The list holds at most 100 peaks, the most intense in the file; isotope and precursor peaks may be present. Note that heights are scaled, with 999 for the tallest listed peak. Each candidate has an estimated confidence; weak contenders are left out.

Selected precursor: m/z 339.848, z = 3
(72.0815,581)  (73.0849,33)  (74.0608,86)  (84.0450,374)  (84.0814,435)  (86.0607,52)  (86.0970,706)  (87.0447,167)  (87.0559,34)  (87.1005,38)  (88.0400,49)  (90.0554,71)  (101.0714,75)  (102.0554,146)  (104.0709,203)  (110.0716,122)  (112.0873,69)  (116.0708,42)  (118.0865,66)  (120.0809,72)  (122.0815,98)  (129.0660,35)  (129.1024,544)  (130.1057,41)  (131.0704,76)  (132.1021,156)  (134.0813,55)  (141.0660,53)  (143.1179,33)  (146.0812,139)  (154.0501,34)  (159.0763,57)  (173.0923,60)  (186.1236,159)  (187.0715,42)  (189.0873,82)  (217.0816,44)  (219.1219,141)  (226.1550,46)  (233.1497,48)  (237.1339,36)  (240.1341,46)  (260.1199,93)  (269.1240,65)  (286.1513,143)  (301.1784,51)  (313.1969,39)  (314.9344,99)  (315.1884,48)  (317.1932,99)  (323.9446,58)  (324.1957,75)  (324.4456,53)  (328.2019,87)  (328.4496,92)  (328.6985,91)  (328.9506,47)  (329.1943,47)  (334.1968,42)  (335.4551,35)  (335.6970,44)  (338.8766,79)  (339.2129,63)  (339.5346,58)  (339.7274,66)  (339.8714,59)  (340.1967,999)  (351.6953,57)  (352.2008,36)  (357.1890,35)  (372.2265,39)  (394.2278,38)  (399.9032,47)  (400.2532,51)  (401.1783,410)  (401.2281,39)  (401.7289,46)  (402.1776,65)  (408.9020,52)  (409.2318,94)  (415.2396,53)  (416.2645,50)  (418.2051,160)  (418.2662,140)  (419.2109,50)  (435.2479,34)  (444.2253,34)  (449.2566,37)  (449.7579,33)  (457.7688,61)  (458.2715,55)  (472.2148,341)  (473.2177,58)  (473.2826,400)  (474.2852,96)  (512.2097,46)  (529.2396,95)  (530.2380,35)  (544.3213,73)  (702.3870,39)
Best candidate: REDQAGKTL
Confidence: 0.99
Molecular formula: C41H72N14O16
Theoretical neutral mass: 1016.5251 Da
Intensity explained: 29%
Cleavages seen: 6 of 8
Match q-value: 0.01
Protein match: Protein NLRC5 (NLRC5, Q86WI3)
Observed mass: 1016.522 Da
Interpreted peaks:
mz,ion
132.1021,y1
233.1497,y2
418.2662,y4
286.1513,b2
401.1783,b3
529.2396,b4
400.2532,y4-H2O
269.1240,b2-NH3
512.2097,b4-NH3
74.0608,T immonium
84.0450,E-H2O immonium
84.0814,K-NH3 immonium
86.0970,L/I immonium
88.0400,D immonium
101.0714,Q immonium
102.0554,E immonium
112.0873,R-NH3 immonium
87.1005,L/I immonium isotope
402.1776,b3 isotope
530.2380,b4 isotope

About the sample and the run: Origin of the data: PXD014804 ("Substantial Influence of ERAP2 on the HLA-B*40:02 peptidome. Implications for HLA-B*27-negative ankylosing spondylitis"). The biological source of the sample is Homo sapiens. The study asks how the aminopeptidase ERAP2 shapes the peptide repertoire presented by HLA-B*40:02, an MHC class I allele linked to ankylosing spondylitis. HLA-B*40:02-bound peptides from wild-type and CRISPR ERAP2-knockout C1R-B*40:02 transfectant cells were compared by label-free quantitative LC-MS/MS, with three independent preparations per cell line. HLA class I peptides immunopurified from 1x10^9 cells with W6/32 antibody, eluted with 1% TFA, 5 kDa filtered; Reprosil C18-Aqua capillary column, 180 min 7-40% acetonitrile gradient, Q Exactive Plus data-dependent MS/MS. No enzymatic digestion preceded the measurement of these peptides. The fragmentation method was HCD.